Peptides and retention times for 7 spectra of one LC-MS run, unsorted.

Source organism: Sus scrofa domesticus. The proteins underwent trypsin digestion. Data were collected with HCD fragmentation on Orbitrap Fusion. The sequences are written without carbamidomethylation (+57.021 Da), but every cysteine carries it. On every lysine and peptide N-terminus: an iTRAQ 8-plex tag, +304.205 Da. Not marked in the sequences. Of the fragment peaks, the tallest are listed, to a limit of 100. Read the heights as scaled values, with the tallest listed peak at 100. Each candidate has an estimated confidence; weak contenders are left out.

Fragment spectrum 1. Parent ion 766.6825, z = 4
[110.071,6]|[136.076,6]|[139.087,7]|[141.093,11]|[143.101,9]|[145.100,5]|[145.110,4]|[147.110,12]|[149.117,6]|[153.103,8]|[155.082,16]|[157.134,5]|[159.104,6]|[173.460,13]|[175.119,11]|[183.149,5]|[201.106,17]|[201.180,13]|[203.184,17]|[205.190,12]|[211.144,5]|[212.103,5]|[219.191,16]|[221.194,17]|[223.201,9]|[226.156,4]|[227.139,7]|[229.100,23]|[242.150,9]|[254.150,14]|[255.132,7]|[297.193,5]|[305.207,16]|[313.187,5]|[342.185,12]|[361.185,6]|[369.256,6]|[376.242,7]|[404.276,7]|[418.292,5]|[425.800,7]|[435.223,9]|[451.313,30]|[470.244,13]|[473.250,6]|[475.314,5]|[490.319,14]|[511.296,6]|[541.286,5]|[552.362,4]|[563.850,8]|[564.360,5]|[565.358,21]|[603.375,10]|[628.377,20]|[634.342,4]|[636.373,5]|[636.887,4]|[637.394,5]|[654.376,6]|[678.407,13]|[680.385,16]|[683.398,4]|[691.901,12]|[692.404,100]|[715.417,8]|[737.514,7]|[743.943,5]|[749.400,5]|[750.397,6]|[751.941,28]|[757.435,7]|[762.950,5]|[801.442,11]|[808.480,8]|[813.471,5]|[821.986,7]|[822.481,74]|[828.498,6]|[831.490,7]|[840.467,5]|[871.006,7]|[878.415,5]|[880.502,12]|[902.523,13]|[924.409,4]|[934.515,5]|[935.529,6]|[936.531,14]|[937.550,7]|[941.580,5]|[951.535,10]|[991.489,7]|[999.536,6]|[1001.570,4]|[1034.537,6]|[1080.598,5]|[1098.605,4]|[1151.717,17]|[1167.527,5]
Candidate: KIEFEQFLPMLQAISN(deam)NK
Reliability: high, 95%
Fragment annotation: 313.187 [int. LQA], 342.185 [int. LPM], 369.256 [b1 2+], 425.800 [b2 2+], 451.313 [y1], 470.244 [int. PMLQ], 490.319 [b3 2+], 563.850 [b4 2+], 565.358 [y2], 628.377 [b5 2+], 680.385 [y3], 683.398 [b6-H2O 2+], 692.404 [b6 2+], 737.514 [b1], 749.400 [y4-H2O], 750.397 [y4-NH3], 757.435 [b7-NH3 2+], 813.471 [b8-H2O 2+], 822.481 [b8 2+], 871.006 [b9 2+], 880.502 [y5], 934.515 [y6-NH3], 936.531 [b10 2+], 951.535 [y6], 1034.537 [y15-NH3 2+]
tR = 67.1 min

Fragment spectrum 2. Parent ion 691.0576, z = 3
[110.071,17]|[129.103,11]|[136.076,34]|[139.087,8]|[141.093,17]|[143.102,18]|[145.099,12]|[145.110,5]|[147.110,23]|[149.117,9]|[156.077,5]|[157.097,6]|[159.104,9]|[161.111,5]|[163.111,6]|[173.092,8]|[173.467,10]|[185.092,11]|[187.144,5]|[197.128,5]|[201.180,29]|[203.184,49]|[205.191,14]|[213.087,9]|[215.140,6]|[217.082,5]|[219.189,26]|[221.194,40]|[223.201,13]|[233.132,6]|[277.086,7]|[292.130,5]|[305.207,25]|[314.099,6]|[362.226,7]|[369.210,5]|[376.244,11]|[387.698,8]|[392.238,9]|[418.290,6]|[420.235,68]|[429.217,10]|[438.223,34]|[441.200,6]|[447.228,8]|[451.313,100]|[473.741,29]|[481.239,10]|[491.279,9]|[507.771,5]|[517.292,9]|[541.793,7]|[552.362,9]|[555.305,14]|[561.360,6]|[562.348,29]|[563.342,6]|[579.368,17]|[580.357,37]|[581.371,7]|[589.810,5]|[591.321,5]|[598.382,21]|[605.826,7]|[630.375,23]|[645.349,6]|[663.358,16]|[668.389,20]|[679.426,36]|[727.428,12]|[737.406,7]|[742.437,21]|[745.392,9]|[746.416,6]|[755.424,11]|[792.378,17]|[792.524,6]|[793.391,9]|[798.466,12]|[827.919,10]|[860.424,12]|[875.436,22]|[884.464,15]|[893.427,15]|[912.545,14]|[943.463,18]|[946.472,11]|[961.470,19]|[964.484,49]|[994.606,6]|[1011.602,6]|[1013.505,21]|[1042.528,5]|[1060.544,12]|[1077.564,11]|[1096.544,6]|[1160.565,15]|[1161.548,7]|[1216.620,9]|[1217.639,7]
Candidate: GEATETALTTLVEK
Reliability: very high, 99%
Fragment annotation: 362.226 [b1], 451.313 [y1], 491.279 [b2], 562.348 [y2-H2O], 563.342 [y2-NH3], 580.357 [y2], 645.349 [b4-H2O], 663.358 [b4], 679.426 [y3], 746.416 [y11-H2O 2+], 755.424 [y11 2+], 875.436 [b6-H2O], 946.472 [b7-H2O], 964.484 [b7], 994.606 [y6], 1077.564 [b8]
tR = 57.2 min

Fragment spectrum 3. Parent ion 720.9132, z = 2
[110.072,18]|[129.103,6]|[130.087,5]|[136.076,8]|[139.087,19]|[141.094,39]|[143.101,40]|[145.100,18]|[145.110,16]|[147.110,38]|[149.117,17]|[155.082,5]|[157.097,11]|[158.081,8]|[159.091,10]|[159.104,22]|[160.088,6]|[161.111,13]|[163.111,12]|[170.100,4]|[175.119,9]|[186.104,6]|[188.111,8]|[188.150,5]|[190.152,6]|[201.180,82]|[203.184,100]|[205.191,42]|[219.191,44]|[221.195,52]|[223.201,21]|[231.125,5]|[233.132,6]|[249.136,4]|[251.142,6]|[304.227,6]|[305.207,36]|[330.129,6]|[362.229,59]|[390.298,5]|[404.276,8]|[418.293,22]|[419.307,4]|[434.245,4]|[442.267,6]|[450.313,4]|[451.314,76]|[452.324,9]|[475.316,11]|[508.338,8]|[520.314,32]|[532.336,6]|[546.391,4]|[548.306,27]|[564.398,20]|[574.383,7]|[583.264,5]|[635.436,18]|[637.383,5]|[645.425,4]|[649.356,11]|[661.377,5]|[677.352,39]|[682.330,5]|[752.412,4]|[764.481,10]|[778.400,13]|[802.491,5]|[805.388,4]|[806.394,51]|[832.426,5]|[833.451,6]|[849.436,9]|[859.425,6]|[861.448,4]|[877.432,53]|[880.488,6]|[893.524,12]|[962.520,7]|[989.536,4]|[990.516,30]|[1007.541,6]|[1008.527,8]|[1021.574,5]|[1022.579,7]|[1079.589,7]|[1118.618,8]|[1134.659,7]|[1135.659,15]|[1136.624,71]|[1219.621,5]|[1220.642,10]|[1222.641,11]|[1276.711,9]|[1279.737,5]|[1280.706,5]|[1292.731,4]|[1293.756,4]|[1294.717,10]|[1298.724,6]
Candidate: GWEEALK
Reliability: very high, 99%
Fragment annotation: 159.091 [immonium W], 330.129 [int. EEA], 362.229 [b1], 451.314 [y1], 520.314 [a2], 546.391 [y2-H2O], 548.306 [b2], 564.398 [y2], 635.436 [y3], 649.356 [a3], 677.352 [b3], 764.481 [y4], 778.400 [a4], 806.394 [b4], 849.436 [a5], 859.425 [b5-H2O], 877.432 [b5], 893.524 [y5], 962.520 [a6], 990.516 [b6], 1079.589 [y6]
tR = 45.7 min

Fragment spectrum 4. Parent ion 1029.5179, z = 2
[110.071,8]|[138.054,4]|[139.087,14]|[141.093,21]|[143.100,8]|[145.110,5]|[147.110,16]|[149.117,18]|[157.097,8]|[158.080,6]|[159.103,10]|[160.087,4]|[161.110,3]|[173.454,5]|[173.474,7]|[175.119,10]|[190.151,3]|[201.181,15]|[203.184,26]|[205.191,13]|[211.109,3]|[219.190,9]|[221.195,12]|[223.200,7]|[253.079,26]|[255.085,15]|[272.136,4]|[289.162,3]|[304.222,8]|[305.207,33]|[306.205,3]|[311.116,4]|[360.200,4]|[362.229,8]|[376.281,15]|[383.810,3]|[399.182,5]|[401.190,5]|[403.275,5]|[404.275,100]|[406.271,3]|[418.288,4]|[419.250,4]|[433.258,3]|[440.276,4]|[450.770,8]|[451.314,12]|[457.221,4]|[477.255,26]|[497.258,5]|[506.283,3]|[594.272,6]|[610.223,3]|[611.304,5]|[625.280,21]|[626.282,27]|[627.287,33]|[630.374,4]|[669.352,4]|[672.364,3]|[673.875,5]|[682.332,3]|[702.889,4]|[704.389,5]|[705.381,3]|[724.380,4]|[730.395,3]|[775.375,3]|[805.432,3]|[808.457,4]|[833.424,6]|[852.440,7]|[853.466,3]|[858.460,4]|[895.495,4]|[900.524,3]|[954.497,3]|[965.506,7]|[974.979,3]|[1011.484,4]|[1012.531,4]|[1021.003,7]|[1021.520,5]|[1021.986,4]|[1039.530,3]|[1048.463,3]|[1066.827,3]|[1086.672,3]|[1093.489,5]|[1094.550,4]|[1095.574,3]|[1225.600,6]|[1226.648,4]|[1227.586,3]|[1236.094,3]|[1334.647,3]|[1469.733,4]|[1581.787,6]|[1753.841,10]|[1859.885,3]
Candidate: GDLNEMEIQLNHANR
Reliability: very high, 99%
Fragment annotation: 110.071 [immonium H], 175.119 [y1], 272.136 [y2-NH3], 289.162 [y2], 360.200 [y3], 362.229 [b1], 477.255 [b2], 497.258 [y4], 594.272 [y5-NH3], 611.304 [y5], 704.389 [b4], 724.380 [y6], 805.432 [a5], 833.424 [b5], 852.440 [y7], 1021.003 [precursor-NH3 2+], 1094.550 [y9], 1225.600 [y10], 1334.647 [b9], 1581.787 [y13]
tR = 45.9 min

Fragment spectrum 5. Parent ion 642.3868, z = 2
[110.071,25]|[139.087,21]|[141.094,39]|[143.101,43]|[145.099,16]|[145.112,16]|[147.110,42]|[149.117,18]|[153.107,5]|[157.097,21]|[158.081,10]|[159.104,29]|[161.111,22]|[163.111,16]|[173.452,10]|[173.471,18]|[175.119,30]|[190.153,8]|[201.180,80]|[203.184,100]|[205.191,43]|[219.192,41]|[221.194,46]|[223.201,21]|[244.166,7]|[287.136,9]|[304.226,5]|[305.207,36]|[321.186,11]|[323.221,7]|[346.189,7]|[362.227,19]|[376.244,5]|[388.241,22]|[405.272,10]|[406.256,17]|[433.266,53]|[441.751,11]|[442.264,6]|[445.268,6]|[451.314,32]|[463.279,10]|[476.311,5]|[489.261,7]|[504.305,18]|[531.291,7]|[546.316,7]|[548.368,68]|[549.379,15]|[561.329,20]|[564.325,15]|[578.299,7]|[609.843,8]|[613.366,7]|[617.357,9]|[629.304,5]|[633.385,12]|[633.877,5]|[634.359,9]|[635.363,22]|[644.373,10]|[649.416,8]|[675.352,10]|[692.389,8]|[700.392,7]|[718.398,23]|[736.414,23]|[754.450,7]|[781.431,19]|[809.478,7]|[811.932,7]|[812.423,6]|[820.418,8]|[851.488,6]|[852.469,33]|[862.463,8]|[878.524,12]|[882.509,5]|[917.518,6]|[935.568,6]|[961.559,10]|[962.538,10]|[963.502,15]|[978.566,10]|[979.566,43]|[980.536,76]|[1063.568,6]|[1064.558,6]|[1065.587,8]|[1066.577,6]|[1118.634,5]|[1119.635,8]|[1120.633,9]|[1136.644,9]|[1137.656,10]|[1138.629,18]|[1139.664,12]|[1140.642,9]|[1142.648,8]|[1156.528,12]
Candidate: TGTATPK
Reliability: very high, 99%
Fragment annotation: 406.256 [b1], 445.268 [b2-H2O], 451.314 [y1], 463.279 [b2], 546.316 [b3-H2O], 548.368 [y2], 564.325 [b3], 617.357 [b4-H2O], 633.385 [precursor-H2O 2+], 633.877 [precursor-NH3 2+], 635.363 [b4], 649.416 [y3], 718.398 [b5-H2O], 736.414 [b5], 878.524 [y6]
tR = 16.5 min

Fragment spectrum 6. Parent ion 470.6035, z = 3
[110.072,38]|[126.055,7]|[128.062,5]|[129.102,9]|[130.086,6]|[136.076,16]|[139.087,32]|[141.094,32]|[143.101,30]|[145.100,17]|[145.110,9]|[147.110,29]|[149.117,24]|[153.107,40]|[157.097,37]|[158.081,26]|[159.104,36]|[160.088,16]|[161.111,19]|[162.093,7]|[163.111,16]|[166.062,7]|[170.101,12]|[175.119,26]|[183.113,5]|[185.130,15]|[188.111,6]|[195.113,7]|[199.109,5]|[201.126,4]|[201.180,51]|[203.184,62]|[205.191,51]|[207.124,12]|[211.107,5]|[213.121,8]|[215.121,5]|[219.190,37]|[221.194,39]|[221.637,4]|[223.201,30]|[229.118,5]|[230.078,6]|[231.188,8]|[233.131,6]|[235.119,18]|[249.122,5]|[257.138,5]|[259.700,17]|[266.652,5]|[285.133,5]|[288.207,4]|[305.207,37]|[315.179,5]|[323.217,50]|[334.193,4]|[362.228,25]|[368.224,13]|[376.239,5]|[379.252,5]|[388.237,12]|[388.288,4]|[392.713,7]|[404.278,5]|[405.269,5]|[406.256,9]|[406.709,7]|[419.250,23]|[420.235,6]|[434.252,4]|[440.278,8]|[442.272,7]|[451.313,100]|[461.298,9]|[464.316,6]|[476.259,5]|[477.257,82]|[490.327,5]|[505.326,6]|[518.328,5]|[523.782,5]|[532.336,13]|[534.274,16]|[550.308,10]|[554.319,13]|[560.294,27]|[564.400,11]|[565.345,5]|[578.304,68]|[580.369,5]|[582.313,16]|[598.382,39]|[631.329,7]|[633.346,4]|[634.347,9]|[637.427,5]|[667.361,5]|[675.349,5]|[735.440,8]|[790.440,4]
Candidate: GDTPHFK
Reliability: very high, 98%
Fragment annotation: 110.072 [immonium H], 305.207 [whole tag], 362.228 [b1], 368.224 [y3 2+], 406.709 [b5 2+], 451.313 [y1], 477.257 [b2], 550.308 [a3], 560.294 [b3-H2O], 578.304 [b3], 580.369 [y2-H2O], 598.382 [y2], 675.349 [b4], 735.440 [y3]
tR = 23.5 min

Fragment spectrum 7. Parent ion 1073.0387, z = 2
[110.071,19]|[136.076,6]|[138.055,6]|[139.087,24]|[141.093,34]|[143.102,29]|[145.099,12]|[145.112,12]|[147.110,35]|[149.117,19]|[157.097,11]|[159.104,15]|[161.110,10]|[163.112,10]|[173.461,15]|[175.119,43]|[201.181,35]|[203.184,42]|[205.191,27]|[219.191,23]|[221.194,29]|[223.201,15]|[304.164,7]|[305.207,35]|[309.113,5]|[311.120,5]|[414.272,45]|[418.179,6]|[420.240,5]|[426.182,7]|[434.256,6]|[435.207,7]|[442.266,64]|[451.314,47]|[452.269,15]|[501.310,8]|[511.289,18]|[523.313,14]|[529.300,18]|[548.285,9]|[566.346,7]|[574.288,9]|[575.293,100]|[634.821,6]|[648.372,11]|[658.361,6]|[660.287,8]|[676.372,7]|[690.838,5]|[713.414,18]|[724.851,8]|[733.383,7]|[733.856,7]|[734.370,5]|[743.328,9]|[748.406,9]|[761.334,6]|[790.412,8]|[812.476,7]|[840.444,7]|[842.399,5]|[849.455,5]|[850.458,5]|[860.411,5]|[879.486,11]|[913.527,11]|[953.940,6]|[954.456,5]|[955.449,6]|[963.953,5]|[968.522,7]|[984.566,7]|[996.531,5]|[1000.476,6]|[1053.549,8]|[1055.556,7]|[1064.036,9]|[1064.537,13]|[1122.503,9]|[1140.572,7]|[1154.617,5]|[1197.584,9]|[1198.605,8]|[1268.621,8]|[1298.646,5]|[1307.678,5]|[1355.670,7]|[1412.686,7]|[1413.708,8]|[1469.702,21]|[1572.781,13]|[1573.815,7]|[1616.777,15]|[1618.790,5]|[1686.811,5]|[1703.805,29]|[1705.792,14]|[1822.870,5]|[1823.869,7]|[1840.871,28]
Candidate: HSFGGGTGSGFTSLLMER
Reliability: very high, 99%
Fragment annotation: 110.071 [immonium H], 175.119 [y1], 304.164 [y2], 414.272 [a1], 418.179 [y3-NH3], 435.207 [y3], 442.266 [b1], 501.310 [a2], 511.289 [b2-H2O], 529.300 [b2], 548.285 [y4], 575.293 [b10 2+], 648.372 [a3], 658.361 [b3-H2O], 676.372 [b3], 733.383 [b4], 733.856 [b13-H2O 2+], 748.406 [y6], 790.412 [b5], 849.455 [y7], 850.458 [y7 13C], 996.531 [y8], 1053.549 [y9], 1064.036 [precursor-H2O 2+], 1064.537 [precursor-NH3 2+], 1140.572 [y10], 1197.584 [y11], 1298.646 [y12], 1355.670 [y13], 1412.686 [y14], 1469.702 [y15], 1616.777 [y16], 1686.811 [y17-NH3], 1703.805 [y17], 1823.869 [b16-H2O]
tR = 54.4 min